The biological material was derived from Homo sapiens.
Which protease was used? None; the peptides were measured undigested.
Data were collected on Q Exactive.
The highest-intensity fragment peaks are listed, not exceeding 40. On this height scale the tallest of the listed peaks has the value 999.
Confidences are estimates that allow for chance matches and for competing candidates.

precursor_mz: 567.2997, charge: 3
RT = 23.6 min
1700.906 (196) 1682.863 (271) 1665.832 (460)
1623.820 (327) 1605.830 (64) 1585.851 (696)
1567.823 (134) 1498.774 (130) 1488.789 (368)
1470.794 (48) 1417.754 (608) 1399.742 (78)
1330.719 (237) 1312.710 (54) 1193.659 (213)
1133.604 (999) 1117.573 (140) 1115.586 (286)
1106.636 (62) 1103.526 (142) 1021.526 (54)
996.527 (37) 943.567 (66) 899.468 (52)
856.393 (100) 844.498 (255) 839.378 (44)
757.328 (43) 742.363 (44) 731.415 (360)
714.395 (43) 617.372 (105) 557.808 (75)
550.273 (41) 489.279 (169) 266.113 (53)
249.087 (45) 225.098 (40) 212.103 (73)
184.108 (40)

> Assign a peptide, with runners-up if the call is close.
* NPASHSYVLNKTRAAA | high, 99%

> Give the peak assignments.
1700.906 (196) [none] 1682.863 (271) [none] 1665.832 (460) [none]
1623.820 (327) [none] 1605.830 (64) [none] 1585.851 (696) [y15]
1567.823 (134) [y15-H2O] 1498.774 (130) [none] 1488.789 (368) [y14]
1470.794 (48) [none] 1417.754 (608) [y13] 1399.742 (78) [y13-H2O]
1330.719 (237) [y12] 1312.710 (54) [y12-H2O] 1193.659 (213) [y11]
1133.604 (999) [none] 1117.573 (140) [none] 1115.586 (286) [none]
1106.636 (62) [y10] 1103.526 (142) [none] 1021.526 (54) [none]
996.527 (37) [none] 943.567 (66) [y9] 899.468 (52) [none]
856.393 (100) [b8] 844.498 (255) [y8] 839.378 (44) [none]
757.328 (43) [b7] 742.363 (44) [none] 731.415 (360) [y7]
714.395 (43) [y7-NH3] 617.372 (105) [y6] 557.808 (75) [none]
550.273 (41) [none] 489.279 (169) [y5] 266.113 (53) [b3-NH3]
249.087 (45) [none] 225.098 (40) [internal-SH] 212.103 (73) [b2]
184.108 (40) [a2]

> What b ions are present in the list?
b2, b7 and b8.

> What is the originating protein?
Bifunctional methylenetetrahydrofolate dehydrogenase/cyclohydrolase, mitochondrial (MTHFD2, P13995), residues 78 to 93.

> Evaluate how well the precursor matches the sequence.
Expected m/z 567.3007; deviation -1.7 ppm.